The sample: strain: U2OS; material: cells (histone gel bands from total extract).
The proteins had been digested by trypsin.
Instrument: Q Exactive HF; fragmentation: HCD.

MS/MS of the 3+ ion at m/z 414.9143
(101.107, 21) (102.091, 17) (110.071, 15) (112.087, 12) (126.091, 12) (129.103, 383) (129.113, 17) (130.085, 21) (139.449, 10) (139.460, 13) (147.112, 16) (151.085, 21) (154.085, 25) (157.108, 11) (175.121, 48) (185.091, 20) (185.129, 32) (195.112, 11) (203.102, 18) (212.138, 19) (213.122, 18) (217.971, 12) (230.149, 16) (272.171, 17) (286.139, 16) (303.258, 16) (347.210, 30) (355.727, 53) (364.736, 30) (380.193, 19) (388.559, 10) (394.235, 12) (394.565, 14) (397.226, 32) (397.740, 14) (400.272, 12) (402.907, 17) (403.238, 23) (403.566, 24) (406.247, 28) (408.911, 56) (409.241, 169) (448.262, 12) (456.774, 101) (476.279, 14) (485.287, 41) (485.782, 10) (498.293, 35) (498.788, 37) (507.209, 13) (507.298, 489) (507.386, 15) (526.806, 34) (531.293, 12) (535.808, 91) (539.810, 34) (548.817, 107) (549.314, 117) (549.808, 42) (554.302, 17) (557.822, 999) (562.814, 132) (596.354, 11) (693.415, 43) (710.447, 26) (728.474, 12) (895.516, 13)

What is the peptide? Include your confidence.
KTTTTPGRKPR
Conf.: 99%

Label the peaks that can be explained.
557.822: y10++
507.298: y9++
409.241: prec-NH3+++
549.314: y10-NH3++
548.817: y10-H2O++
456.774: y8++
408.911: prec-H2O+++
355.727: y6++
175.121: y1
693.415: y6-NH3
498.788: y9-NH3++
498.293: y9-H2O++
347.210: y6-NH3++
406.247: y7++
710.447: y6
101.107: a1
185.091: internal-TT-H2O
212.138: b2-H2O
213.122: b2-NH3
203.102: internal-TT
129.113: imm(R)
272.171: y2
230.149: b2
397.740: y7-NH3++
895.516: y8-NH3
448.262: y8-NH3++
400.272: y3
112.087: imm(R-NH3)
596.354: y5-NH3
157.108: y1-H2O

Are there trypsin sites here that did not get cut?
2: after K1 and R8.

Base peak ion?
m/z 557.822, ion y10++, the last 10 residues (TTTTPGRKPR), charge 2+.